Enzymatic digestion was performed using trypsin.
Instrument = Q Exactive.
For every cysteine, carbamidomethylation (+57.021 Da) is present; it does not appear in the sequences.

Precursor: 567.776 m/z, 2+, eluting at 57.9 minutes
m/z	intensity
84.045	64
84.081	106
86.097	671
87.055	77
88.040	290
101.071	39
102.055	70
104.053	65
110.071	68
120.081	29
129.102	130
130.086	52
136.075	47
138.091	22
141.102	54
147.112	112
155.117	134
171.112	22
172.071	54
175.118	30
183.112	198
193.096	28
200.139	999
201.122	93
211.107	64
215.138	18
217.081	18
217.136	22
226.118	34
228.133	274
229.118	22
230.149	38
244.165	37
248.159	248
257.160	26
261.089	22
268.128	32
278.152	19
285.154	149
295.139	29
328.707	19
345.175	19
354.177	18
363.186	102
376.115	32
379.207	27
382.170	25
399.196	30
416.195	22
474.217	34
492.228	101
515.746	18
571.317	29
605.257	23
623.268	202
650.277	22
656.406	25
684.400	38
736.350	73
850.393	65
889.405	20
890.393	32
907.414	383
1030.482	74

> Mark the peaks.
ion	m/z
y1	147.112
y2	248.159
y3	363.186
y4	492.228
y5	623.268
y6	736.350
y7	850.393
y8	907.414
b2	228.133
b3	285.154
b4	399.196
y1-H2O	129.102
y1-NH3	130.086
y2-H2O	230.149
y3-H2O	345.175
y4-H2O	474.217
y5-H2O	605.257
y8-H2O	889.405
y8-NH3	890.393
b2-NH3	211.107
b3-NH3	268.128
b4-NH3	382.170
a1	87.055
a2	200.139
a3	257.160
LG internal	171.112
GN internal	172.071
DT internal	217.081
ME internal	261.089
MED internal	376.115
GNIM internal	416.195
E-H2O immonium	84.045
K-NH3 immonium	84.081
L/I immonium	86.097
D immonium	88.040
E immonium	102.055
M immonium	104.053

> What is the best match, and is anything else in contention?
NLGNIMEDTK
Probability correct: 99%
Also possible: n/a

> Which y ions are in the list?
y1, y2, y3, y4, y5, y6, y7 and y8.